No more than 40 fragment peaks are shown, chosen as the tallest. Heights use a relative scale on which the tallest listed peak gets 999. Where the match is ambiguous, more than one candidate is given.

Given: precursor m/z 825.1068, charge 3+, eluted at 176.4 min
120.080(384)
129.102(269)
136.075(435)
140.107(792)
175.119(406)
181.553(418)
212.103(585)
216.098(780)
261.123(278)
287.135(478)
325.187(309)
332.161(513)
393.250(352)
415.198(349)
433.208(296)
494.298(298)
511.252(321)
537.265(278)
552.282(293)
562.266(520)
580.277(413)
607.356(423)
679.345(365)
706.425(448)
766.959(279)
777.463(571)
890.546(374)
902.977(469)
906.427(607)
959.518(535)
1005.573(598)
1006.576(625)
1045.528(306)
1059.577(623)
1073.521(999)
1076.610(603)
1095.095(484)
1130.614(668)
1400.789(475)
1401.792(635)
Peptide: DRPFMGGQK(+56.03)PNLADLAVYGVLR
Probability: 40%
Close rivals: none in contention
Precursor neutral mass: 2472.299 Da
Explained peaks: 120.080 = Imm-F; 136.075 = Imm-Y; 175.119 = y1; 325.187 = int PNL; 511.252 = int PNLAD; 537.265 = b9^2; 607.356 = y5; 706.425 = y6; 777.463 = y7; 890.546 = y8; 1005.573 = y9; 1006.576 = y9 iso1; 1045.528 = a9; 1059.577 = y10-NH3; 1073.521 = b9; 1076.610 = y10; 1400.789 = y13; 1401.792 = y13 iso1

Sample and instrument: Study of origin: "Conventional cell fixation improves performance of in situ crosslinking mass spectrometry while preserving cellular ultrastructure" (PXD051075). The study covers Escherichia coli and Homo sapiens. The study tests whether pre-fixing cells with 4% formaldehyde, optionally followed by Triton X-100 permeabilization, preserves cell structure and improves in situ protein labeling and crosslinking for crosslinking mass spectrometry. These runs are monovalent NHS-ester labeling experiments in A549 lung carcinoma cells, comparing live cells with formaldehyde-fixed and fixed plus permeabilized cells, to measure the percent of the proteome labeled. The sample: strain: A549; material: cells; treatment: 4% formaldehyde fixation; dose: 1 mM labeling reagent; time: 30 min labeling; medium: Ham's F-12K with 10% FBS. The proteins were cleaved with trypsin. Spectra were acquired by HCD fragmentation; the instrument was Orbitrap Eclipse.